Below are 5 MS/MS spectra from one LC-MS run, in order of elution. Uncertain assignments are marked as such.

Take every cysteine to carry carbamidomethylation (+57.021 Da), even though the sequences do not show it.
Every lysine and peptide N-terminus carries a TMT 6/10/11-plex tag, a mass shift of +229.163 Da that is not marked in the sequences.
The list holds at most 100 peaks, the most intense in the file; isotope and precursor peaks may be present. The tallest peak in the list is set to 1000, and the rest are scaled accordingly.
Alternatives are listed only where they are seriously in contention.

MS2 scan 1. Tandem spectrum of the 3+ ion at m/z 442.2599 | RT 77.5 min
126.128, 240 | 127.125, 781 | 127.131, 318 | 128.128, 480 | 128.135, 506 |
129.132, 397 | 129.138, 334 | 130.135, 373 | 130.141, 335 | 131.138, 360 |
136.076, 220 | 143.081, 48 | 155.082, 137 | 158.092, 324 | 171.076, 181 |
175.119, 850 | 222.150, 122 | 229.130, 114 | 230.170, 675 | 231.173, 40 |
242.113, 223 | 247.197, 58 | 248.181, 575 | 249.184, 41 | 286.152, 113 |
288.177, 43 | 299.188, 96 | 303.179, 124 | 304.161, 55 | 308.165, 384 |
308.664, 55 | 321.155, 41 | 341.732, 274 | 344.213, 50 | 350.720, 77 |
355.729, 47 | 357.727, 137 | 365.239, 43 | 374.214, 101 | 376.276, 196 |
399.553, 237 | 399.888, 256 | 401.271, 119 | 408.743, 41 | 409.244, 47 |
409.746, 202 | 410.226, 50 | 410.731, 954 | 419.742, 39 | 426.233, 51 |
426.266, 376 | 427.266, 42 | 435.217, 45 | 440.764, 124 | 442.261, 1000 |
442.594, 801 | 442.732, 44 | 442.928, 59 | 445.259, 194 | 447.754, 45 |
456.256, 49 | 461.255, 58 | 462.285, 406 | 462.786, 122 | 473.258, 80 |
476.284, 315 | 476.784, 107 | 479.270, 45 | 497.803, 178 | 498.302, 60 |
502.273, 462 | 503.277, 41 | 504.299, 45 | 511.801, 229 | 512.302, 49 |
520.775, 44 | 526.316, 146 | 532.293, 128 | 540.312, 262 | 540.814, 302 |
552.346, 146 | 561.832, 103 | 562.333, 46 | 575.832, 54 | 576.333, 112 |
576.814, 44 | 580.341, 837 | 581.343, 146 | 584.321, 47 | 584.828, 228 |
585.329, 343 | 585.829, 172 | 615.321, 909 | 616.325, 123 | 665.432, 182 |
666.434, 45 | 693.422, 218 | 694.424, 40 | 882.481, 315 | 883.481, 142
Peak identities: 126.128 = reporter | 127.125 = reporter | 127.131 = reporter | 128.128 = reporter | 128.135 = reporter | 129.132 = reporter | 129.138 = reporter | 130.135 = reporter | 130.141 = reporter | 131.138 = reporter | 143.081 = AA internal | 155.082 = PG internal | 158.092 = y1-NH3 | 171.076 = P(ox)G internal | 175.119 = y1 | 222.150 = b2++ | 229.130 = y2-NH3 | 230.170 = intact tag | 231.173 = intact tag iso1 | 242.113 = P(ox)GA internal | 286.152 = y3-NH3 | 299.188 = b4++ | 303.179 = y3 | 308.165 = y7++ | 308.664 = y7++ iso1 | 355.729 = b5++ | 374.214 = y4 | 426.266 = b2-NH3 | 427.266 = b2-NH3 iso1 | 442.261 = p+++ | 442.594 = p+++ iso1 | 442.928 = p+++ iso2 | 476.284 = b8++ | 476.784 = b8++ iso1 | 502.273 = y6 | 503.277 = y6 iso1 | 511.801 = b9++ | 512.302 = b9++ iso1 | 540.312 = b10++ | 540.814 = b10++ iso1 | 575.832 = b11++ | 580.341 = b4-NH3 | 581.343 = b4-NH3 iso1 | 615.321 = y7 | 616.325 = y7 iso1 | 693.422 = b5-NH3 | 694.424 = b5-NH3 iso1 | 882.481 = y10 | 883.481 = y10 iso1
ID: GRPGLP(ox)GAAGAR
Est. probability: 75%
Other candidates: another sequence or form (25%)

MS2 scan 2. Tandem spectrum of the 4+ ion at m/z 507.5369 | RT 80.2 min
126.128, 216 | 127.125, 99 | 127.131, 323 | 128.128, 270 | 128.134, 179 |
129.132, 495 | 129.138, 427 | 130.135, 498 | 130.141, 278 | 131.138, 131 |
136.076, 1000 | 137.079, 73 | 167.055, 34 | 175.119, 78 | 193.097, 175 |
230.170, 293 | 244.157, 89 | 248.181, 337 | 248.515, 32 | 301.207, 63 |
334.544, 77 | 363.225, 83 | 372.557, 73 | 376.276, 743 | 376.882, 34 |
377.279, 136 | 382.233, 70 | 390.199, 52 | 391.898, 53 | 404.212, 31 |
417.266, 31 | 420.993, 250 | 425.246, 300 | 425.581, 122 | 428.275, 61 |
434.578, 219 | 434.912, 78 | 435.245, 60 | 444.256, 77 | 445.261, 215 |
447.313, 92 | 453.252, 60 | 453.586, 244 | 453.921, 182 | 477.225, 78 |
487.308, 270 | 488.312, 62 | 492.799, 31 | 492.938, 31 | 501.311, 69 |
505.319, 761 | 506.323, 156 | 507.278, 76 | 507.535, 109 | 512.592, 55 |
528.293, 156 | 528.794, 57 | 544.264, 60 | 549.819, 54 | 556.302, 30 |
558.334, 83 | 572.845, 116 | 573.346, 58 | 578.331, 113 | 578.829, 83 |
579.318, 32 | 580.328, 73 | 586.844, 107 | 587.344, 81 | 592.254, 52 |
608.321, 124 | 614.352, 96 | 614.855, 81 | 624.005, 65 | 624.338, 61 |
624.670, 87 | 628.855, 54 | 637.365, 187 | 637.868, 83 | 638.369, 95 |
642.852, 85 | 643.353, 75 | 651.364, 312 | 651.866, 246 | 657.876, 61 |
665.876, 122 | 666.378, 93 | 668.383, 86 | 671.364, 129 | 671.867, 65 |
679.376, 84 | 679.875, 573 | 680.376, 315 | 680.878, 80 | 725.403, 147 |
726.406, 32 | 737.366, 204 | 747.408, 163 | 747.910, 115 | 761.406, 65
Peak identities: 126.128 = reporter | 127.125 = reporter | 127.131 = reporter | 128.128 = reporter | 128.134 = reporter | 129.132 = reporter | 129.138 = reporter | 130.135 = reporter | 130.141 = reporter | 131.138 = reporter | 136.076 = immonium Y | 137.079 = immonium Y iso1 | 230.170 = intact tag | 244.157 = y2-H2O++ | 334.544 = b4+++ | 372.557 = b5+++ | 376.276 = y1 | 377.279 = y1 iso1 | 428.275 = b3-NH3++ | 434.578 = b7+++ | 434.912 = b7+++ iso1 | 435.245 = b7+++ iso2 | 453.586 = b8+++ | 453.921 = b8+++ iso1 | 487.308 = y2-H2O | 488.312 = y2-H2O iso1 | 492.799 = b4-NH3++ | 501.311 = b4++ | 505.319 = y2 | 506.323 = y2 iso1 | 549.819 = b5-NH3++ | 558.334 = b5++ | 578.331 = b6-NH3++ | 578.829 = b6-NH3++ iso1 | 586.844 = b6++ | 587.344 = b6++ iso1 | 642.852 = b7-NH3++ | 643.353 = b7-NH3++ iso1 | 651.364 = b7++ | 651.866 = b7++ iso1 | 668.383 = y3 | 671.364 = b8-NH3++ | 671.867 = b8-NH3++ iso1 | 679.875 = b8++ | 680.376 = b8++ iso1 | 680.878 = b8++ iso2 | 725.403 = y4 | 726.406 = y4 iso1 | 761.406 = b9++
ID: KREENGEGYEK selected as M+1
Est. probability: 99%
Other candidates: -
Organism: Homo sapiens

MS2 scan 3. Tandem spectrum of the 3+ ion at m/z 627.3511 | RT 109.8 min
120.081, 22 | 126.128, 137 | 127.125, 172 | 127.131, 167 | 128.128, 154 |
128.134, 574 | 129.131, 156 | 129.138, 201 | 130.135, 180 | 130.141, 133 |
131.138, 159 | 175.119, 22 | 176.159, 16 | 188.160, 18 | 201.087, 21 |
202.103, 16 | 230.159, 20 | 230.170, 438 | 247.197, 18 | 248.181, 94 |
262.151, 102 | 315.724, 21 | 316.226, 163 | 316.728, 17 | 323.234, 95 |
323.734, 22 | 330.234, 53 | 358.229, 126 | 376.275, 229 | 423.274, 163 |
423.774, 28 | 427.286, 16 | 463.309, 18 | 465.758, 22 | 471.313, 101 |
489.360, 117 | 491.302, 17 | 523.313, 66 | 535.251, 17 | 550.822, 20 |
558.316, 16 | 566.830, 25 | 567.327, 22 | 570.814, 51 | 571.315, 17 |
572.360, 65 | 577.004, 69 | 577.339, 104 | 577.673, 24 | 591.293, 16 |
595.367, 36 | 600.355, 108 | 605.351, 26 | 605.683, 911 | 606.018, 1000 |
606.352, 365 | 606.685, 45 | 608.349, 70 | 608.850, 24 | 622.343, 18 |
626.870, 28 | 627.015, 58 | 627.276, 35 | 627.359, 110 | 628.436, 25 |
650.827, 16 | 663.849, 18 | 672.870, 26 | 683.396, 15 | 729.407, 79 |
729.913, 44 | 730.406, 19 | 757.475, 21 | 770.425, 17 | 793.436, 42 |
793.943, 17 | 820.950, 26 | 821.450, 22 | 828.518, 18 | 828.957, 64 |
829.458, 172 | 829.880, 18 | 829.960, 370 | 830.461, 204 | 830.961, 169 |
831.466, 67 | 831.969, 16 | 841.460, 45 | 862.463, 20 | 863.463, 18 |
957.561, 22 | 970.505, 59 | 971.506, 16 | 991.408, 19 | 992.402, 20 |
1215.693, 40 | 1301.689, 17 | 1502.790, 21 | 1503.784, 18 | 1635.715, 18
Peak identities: 126.128 = reporter | 127.125 = reporter | 127.131 = reporter | 128.128 = reporter | 128.134 = reporter | 129.131 = reporter | 129.138 = reporter | 130.135 = reporter | 130.141 = reporter | 131.138 = reporter | 230.170 = intact tag | 323.234 = y3++ | 323.734 = y3++ iso1 | 330.234 = a1 | 358.229 = b1 | 376.275 = y1 | 423.274 = y5++ | 423.774 = y5++ iso1 | 471.313 = b2 | 489.360 = y2 | 523.313 = y7++ | 558.316 = y8-NH3++ | 566.830 = y8++ | 567.327 = y8++ iso1 | 572.360 = a3 | 600.355 = b3 | 605.683 = p-CH4SO+++ | 606.018 = p-CH4SO+++ iso1 | 606.352 = p-CH4SO+++ iso2 | 606.685 = p-CH4SO+++ iso3 | 627.015 = p+++ | 683.396 = b4-CH4SO | 757.475 = y4-NH3 | 770.425 = b5-CH4SO | 828.518 = y5-NH3 | 841.460 = b6-CH4SO | 957.561 = y6-NH3 | 970.505 = b7-CH4SO | 971.506 = b7-CH4SO iso1 | 1215.693 = y9-CH4SO
ID: QLEM(ox)SAEAERLK selected as M+1
Est. probability: 99%
Other candidates: -
Organism: Homo sapiens

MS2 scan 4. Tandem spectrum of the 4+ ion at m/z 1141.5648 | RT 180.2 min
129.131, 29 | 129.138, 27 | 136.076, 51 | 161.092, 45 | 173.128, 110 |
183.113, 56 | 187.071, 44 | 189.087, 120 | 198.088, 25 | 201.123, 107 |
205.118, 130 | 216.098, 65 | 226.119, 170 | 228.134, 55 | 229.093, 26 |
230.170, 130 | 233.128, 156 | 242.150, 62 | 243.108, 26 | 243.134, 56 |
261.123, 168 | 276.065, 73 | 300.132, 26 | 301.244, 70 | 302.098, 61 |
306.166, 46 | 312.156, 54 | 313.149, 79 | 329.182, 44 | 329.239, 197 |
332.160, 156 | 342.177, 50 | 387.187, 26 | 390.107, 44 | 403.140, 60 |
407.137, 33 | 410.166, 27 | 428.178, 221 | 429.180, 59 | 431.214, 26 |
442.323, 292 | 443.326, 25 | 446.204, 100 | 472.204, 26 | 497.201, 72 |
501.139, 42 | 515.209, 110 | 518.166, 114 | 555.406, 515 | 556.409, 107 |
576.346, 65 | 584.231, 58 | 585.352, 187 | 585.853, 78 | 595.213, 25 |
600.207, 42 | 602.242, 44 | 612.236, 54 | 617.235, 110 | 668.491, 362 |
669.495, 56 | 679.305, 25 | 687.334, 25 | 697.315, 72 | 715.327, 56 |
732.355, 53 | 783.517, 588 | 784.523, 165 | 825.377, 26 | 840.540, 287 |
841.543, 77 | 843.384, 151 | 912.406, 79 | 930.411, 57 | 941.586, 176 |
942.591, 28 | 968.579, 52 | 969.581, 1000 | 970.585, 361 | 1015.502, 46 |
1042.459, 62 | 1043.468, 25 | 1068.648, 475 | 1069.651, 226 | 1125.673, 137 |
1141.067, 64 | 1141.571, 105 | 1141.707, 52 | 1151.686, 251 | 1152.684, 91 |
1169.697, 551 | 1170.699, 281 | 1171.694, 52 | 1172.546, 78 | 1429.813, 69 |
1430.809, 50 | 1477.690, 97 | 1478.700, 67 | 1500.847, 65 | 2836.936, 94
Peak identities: 129.131 = reporter | 129.138 = reporter | 136.076 = immonium Y | 161.092 = TS-CO internal | 173.128 = VT-CO internal | 183.113 = VT-H2O internal | 187.071 = GE internal | 189.087 = TS internal | 198.088 = NT-H2O internal | 201.123 = VT internal | 205.118 = y2 | 216.098 = NT internal | 226.119 = PQ internal | 228.134 = QV internal | 229.093 = NN internal | 230.170 = intact tag | 233.128 = PY-CO internal | 242.150 = QL internal | 243.108 = NQ internal | 243.134 = LE internal | 261.123 = PY internal | 276.065 = DC internal | 300.132 = NNA internal | 301.244 = a1 | 302.098 = DGE internal | 306.166 = y3 | 313.149 = PQS internal | 329.182 = SLQ internal | 329.239 = b1 | 332.160 = PYA internal | 342.177 = NQV internal | 387.187 = GEVT internal | 390.107 = DCN internal | 403.140 = CNQ internal | 428.178 = PQSD internal | 429.180 = PQSD internal iso1 | 431.214 = SLET internal | 442.323 = b2 | 443.326 = b2 iso1 | 446.204 = PYAN internal | 515.209 = PQSDS internal | 518.166 = DCNQ internal | 555.406 = b3 | 556.409 = b3 iso1 | 602.242 = PQSDSS internal | 668.491 = b4 | 669.495 = b4 iso1 | 783.517 = b5 | 784.523 = b5 iso1 | 840.540 = b6 | 841.543 = b6 iso1 | 941.586 = a7 | 942.591 = a7 iso1 | 969.581 = b7 | 970.585 = b7 iso1 | 1068.648 = b8 | 1069.651 = b8 iso1 | 1141.707 = a9 | 1151.686 = b9-H2O | 1152.684 = b9-H2O iso1 | 1169.697 = b9 | 1170.699 = b9 iso1 | 1171.694 = b9 iso2 | 1429.813 = b11 | 1430.809 = b11 iso1 | 1477.690 = y14 | 1478.700 = y14 iso1 | 1500.847 = b12
ID: VLLLDGEVTPYANTNNNAVDCNQVQLPQSDSSLQSLETSV selected as M+1
Est. probability: 55%
Other candidates: VLLLDGEVTPYANTN(deam)NNAVDCNQVQLPQSDSSLQSLETSV (5%); VLLLDGEVTPYANTNN(deam)NAVDCNQVQLPQSDSSLQSLETSV (5%); VLLLDGEVTPYANTNNNAVDCN(deam)QVQLPQSDSSLQSLETSV (5%); another sequence or form (30%)
The 1 Da shift has two readings: isotope or deamidation.

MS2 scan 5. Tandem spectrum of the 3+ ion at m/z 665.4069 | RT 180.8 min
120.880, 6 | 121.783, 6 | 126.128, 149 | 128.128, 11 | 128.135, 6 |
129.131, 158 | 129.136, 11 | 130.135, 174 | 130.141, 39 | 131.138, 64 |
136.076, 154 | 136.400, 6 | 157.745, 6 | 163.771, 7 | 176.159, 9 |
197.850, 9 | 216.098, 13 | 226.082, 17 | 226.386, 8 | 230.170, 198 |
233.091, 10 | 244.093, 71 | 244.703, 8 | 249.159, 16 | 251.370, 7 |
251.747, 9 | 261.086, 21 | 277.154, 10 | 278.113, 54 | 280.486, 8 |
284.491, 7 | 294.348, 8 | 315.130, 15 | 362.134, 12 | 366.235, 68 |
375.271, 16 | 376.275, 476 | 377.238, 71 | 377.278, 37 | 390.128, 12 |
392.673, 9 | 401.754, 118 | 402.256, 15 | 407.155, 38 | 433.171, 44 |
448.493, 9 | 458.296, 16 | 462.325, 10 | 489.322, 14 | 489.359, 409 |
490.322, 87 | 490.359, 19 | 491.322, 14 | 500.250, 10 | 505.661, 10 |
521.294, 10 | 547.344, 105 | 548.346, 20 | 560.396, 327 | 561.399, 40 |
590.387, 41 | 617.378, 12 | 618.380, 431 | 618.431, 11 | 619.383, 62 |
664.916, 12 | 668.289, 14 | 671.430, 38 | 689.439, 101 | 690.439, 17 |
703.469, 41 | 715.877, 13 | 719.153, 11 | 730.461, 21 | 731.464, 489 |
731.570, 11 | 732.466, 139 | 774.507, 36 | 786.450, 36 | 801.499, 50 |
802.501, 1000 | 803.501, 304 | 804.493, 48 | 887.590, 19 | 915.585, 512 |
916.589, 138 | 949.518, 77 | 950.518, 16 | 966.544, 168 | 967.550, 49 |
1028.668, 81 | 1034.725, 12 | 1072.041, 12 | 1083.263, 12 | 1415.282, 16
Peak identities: 126.128 = reporter | 128.128 = reporter | 128.135 = reporter | 129.131 = reporter | 129.136 = reporter | 130.135 = reporter | 130.141 = reporter | 131.138 = reporter | 136.076 = immonium Y | 216.098 = NE-CO internal | 226.082 = NE-H2O internal | 230.170 = intact tag | 244.093 = NE internal | 249.159 = IY-CO internal | 277.154 = IY internal | 278.113 = YN internal | 315.130 = NEA internal | 376.275 = y1 | 377.238 = b1 | 377.278 = y1 iso1 | 407.155 = YNE internal | 462.325 = a2 | 489.359 = y2 | 490.322 = b2 | 490.359 = y2 iso1 | 491.322 = b2 iso1 | 547.344 = b3 | 548.346 = b3 iso1 | 560.396 = y3 | 561.399 = y3 iso1 | 590.387 = a4 | 618.380 = b4 | 619.383 = b4 iso1 | 671.430 = y4-H2O | 689.439 = y4 | 690.439 = y4 iso1 | 703.469 = a5 | 731.464 = b5 | 732.466 = b5 iso1 | 774.507 = a6 | 786.450 = y5-NH3 | 802.501 = b6 | 803.501 = b6 iso1 | 887.590 = a7 | 915.585 = b7 | 916.589 = b7 iso1 | 949.518 = y6-NH3 | 950.518 = y6-NH3 iso1 | 966.544 = y6 | 967.550 = y6 iso1 | 1028.668 = b8
ID: FLGALALIYNEALK
Est. probability: 99%
Other candidates: -
Organism: Homo sapiens

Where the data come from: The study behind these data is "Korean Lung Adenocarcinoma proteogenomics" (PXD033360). Sample organism: Homo sapiens. Recorded for this sample: material: lung tissue; clinical group: never-smoker lung adenocarcinoma without EGFR or ALK alteration; extract: tryptic peptides, high-pH reversed-phase fraction, global proteome; fraction: 11. Digestion enzyme: trypsin. The instrument was Q Exactive, and the fragmentation method was HCD.